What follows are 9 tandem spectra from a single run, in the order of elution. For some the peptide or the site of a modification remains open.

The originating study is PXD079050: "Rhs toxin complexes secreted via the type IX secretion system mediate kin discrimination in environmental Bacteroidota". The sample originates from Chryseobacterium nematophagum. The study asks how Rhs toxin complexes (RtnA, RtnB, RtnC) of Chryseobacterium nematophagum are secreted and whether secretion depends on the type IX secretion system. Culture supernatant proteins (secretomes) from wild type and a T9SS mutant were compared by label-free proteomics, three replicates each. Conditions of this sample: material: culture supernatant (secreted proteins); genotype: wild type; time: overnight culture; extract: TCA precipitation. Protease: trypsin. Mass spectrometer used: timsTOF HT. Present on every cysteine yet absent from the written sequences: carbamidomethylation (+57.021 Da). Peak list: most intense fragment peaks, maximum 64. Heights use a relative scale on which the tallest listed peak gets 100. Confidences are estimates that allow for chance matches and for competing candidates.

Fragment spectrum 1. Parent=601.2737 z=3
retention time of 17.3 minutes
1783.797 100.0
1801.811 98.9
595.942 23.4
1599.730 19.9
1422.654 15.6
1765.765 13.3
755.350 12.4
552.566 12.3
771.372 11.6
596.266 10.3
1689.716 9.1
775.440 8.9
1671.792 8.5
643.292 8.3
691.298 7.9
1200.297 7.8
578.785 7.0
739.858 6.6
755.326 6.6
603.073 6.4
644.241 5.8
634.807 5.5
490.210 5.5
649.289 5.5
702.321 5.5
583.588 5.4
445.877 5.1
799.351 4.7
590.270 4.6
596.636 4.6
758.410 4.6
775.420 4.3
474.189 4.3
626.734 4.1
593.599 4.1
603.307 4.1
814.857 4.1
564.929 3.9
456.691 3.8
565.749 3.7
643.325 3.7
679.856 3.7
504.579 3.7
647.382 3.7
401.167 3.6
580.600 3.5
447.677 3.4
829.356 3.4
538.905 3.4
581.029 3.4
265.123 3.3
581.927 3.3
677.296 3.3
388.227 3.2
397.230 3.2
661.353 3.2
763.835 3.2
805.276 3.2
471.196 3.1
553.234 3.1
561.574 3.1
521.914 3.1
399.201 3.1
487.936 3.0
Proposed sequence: EYSHEEHDEEIRTK, 0.90
Elemental formula: C75H112N22O30
Precursor mass error: +4.3 ppm
Matched intensity: 29%
Matched peaks: 1801.81 p+, 1422.65 y11+, 755.35 y12++, 775.44 y6+, 643.29 y10++, 578.79 y9++, 758.41 y6-NH3+, 447.68 b7-H2O++, 265.12 a2+

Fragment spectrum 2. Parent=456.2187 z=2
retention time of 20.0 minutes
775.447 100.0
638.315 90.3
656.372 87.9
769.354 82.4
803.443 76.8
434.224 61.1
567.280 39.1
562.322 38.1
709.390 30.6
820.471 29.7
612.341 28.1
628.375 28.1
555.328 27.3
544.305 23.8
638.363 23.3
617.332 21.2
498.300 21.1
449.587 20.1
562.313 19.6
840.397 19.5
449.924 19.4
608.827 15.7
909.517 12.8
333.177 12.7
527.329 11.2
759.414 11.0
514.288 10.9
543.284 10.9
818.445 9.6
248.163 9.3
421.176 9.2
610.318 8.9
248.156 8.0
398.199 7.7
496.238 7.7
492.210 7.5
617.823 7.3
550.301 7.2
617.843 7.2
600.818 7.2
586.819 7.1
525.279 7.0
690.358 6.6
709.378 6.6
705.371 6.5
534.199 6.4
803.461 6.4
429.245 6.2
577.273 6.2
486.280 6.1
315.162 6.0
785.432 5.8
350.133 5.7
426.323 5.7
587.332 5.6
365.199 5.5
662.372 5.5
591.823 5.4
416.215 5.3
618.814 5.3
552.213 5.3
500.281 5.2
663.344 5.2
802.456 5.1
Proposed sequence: AAMAAYDAK, 0.99
Elemental formula: C39H62N10O13S
Precursor mass error: +1.1 ppm
Matched intensity: 22%
Matched peaks: 638.32 y6+, 769.35 y7+, 567.28 y5+, 840.40 y8+, 333.18 y3+, 496.24 y4+, 315.16 y3-H2O+, 350.13 internal AYD

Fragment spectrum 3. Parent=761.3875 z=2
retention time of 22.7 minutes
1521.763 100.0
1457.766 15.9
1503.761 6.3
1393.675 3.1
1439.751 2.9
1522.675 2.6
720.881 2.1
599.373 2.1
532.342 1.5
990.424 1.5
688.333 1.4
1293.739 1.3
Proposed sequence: KSTFTM[Oxidation]YDLSGKK, 0.90
Elemental formula: C67H108N16O22S
Precursor mass error: +3.9 ppm
Matched intensity: 76%
Matched peaks: 1521.76 p+, 1393.68 y12+, 532.34 y5+, 990.42 b8+, 688.33 b12++

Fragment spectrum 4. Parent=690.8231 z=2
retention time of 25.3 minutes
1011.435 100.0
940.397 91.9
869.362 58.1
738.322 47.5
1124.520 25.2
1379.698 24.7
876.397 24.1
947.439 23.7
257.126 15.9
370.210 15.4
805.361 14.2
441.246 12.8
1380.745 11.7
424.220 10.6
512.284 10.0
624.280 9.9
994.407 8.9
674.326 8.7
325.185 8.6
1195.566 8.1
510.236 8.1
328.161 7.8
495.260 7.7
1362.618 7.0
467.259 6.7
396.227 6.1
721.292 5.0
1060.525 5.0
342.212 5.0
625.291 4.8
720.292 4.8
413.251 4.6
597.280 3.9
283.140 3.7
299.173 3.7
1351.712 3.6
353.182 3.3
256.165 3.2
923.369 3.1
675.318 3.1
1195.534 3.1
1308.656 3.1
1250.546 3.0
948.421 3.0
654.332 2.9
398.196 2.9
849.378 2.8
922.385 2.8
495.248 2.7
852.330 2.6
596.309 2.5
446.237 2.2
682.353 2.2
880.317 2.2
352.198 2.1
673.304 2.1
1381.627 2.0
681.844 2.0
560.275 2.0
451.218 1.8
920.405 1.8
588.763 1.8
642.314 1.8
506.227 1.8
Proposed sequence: ANALAAMNNSM[Oxidation]TR, 0.99
Elemental formula: C53H93N19O20S2
Precursor mass error: +2.2 ppm
Matched intensity: 79%
Matched peaks: 1011.44 y9+, 940.40 y8+, 869.36 y7+, 738.32 y6+, 1124.52 y10+, 876.40 y8-CH4SO+, 947.44 y9-CH4SO+, 257.13 b3+, 370.21 b4+, 805.36 y7-CH4SO+, 441.25 b5+, 424.22 b5-NH3+, 512.28 b6+, 624.28 y5+, 994.41 y9-NH3+, 674.33 y6-CH4SO+, 1195.57 y11+, 510.24 y4+, 495.26 b6-NH3+, 721.29 y6-NH3+, 1060.53 y10-CH4SO+, 342.21 a4+, 413.25 a5+, 299.17 internal NAL, 353.18 b4-NH3+, 256.17 internal ALA, 923.37 y8-NH3+, 922.39 y8-H2O+, 852.33 y7-NH3+, 446.24 y4-CH4SO+, 352.20 b4-H2O+, 506.23 y9++

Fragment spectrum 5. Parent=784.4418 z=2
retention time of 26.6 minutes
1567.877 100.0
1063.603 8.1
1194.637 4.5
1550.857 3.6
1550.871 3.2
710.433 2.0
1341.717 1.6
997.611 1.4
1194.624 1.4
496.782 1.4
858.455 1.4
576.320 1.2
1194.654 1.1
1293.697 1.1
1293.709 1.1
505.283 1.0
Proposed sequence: LLAANRAPNAAMVQK, 0.90
Elemental formula: C67H118N22O19S
Precursor mass error: +1.7 ppm
Matched intensity: 91%
Matched peaks: 1567.88 p+, 1063.60 b11+, 1194.64 b12+, 710.43 b7+, 1341.72 y13+, 496.78 b10++, 858.46 y8+, 576.32 y5+, 1293.71 b13+, 505.28 y4+

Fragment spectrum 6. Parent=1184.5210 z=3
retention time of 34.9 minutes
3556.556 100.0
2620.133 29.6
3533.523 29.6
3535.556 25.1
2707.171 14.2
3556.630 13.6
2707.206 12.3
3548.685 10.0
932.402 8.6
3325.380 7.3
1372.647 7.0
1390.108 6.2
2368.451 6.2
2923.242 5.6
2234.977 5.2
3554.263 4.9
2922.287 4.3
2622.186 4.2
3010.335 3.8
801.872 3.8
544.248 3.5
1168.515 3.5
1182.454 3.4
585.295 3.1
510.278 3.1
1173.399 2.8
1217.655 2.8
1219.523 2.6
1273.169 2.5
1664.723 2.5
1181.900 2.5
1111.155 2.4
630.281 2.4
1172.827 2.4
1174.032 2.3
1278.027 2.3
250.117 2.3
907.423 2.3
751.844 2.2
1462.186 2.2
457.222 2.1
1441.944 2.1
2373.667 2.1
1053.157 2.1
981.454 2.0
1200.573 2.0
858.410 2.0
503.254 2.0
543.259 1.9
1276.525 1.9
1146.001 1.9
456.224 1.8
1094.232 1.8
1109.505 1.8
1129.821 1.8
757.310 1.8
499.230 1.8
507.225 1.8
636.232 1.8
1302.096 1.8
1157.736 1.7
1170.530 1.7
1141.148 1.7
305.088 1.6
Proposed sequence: INNNSSGSASPSTTNCEDITENQEKTFDSFTR, 0.90
Elemental formula: C143H223N43O61S
Precursor mass error: +0.6 ppm
Matched intensity: 20%
Matched peaks: 2620.13 y22+, 2707.17 y23+, 932.40 b10+, 1372.65 y11+, 2922.29 y26+, 801.87 y13++, 630.28 b6+, 907.42 y15-NH3++, 858.41 y14++, 543.26 b5+, 456.22 b4+, 757.31 b8-NH3+

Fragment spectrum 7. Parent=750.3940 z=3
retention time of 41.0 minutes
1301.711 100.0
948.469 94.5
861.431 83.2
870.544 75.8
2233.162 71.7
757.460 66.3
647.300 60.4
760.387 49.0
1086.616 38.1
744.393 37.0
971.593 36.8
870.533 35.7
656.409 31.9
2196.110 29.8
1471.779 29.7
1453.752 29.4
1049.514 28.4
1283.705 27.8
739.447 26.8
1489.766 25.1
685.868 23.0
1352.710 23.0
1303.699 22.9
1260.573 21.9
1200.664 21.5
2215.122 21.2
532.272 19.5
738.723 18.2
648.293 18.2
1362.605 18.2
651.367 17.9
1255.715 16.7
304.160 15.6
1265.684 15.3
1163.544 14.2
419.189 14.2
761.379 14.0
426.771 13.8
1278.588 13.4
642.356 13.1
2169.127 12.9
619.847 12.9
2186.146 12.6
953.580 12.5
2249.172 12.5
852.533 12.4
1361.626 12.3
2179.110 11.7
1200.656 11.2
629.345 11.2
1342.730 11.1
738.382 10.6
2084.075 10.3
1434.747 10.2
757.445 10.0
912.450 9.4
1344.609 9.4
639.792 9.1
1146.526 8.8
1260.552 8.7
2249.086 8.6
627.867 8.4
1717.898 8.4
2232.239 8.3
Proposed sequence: LRLTTATLTDNTSTLDIDER, 0.99
Elemental formula: C93H161N27O37
Precursor mass error: +2.4 ppm
Matched intensity: 68%
Matched peaks: 1301.71 b12+, 948.47 y8+, 861.43 y7+, 870.54 b8+, 757.46 b7+, 647.30 y5+, 760.39 y6+, 1086.62 b10+, 744.39 p-H2O+++, 971.59 b9+, 656.41 b6+, 1471.78 b14-H2O+, 1049.51 y9+, 1283.71 b12-H2O+, 739.45 b7-H2O+, 1489.77 b14+, 685.87 b13-H2O++, 1260.57 y11-H2O+, 532.27 y4+, 1362.61 y12-NH3+, 651.37 b12++, 304.16 y2+, 1163.54 y10+, 419.19 y3+, 426.77 b8-H2O++, 1278.59 y11+, 642.36 b12-H2O++, 953.58 b9-H2O+, 2249.17 p+, 852.53 b8-H2O+, 1361.63 y12-H2O+, 1200.66 b11+, 639.79 y11++, 1146.53 y10-NH3+, 1717.90 b16+

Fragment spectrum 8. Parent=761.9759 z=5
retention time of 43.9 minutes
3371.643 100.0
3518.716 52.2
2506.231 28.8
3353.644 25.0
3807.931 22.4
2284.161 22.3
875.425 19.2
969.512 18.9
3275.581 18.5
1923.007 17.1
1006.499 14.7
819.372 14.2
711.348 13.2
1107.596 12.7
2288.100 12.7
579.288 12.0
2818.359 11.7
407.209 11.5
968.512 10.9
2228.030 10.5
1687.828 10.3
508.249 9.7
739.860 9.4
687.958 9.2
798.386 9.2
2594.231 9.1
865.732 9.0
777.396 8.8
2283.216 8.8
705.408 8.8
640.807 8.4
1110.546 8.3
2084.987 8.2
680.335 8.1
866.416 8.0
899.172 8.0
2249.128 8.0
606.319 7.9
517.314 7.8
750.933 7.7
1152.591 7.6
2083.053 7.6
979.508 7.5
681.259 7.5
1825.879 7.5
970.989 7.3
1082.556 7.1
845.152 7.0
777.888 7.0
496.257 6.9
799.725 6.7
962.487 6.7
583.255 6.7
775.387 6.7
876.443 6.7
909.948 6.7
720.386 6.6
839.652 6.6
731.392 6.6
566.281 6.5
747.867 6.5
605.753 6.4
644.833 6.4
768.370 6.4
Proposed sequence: MGVFPGTGQIILHAHEGQYTDQHHTALWTATMTR, 0.45; else MGVFPGTGQILLHAHEGQYTDQHHTALWTATMTR, 0.45
Matched peaks, assuming the first: 3371.64 y30+, 3518.72 y31+, 3353.64 y30-H2O+, 875.43 b9+, 579.29 y5+, 2818.36 y24+, 407.21 y3+, 508.25 y4+, 777.40 y13++, 680.34 y6+, 866.42 y7+, 979.51 y8+, 962.49 y8-NH3+, 644.83 y11++, 768.37 y13-H2O++

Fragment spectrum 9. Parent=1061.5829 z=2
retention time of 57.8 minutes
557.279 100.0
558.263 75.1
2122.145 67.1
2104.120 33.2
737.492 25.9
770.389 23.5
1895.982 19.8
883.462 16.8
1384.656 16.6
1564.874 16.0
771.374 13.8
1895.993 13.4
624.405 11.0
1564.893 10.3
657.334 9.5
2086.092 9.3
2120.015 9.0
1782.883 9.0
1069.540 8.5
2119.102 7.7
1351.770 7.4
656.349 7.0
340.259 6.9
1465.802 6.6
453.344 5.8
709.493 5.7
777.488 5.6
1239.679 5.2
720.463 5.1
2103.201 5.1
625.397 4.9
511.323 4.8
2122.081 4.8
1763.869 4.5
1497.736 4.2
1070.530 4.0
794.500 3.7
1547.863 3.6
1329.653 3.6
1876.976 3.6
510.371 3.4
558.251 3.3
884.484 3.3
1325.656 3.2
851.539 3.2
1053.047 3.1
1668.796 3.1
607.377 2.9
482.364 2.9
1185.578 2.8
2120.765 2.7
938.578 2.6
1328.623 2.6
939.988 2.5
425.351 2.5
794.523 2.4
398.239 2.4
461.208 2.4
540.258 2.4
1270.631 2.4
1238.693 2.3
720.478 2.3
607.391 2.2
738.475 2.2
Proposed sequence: IIILGNLGGSNWINVPNNGR via the M+1 peak, 0.90
Elemental formula: C94H153N29O27
Matched intensity: 47%
Matched peaks: 557.28 y5+, 737.49 b7+, 770.39 y7+, 883.46 y8+, 1384.66 y13+, 624.41 b6+, 1564.89 b15+, 1069.54 y9+, 1351.77 b13+, 656.35 y6+, 340.26 b3+, 1465.80 b14+, 453.34 b4+, 709.49 a7+, 777.49 b8-NH3+, 720.46 b7-NH3+, 1763.87 y17-H2O+, 1497.74 y14+, 1547.86 b15-NH3+, 1876.98 y18-H2O+, 510.37 b5+, 851.54 b9+, 1668.80 y16+, 607.38 b6-NH3+, 938.58 b10+, 425.35 a4+, 794.52 b8+, 398.24 internal ILGN, 540.26 y5-NH3+, 1270.63 y11+, 1238.69 b12+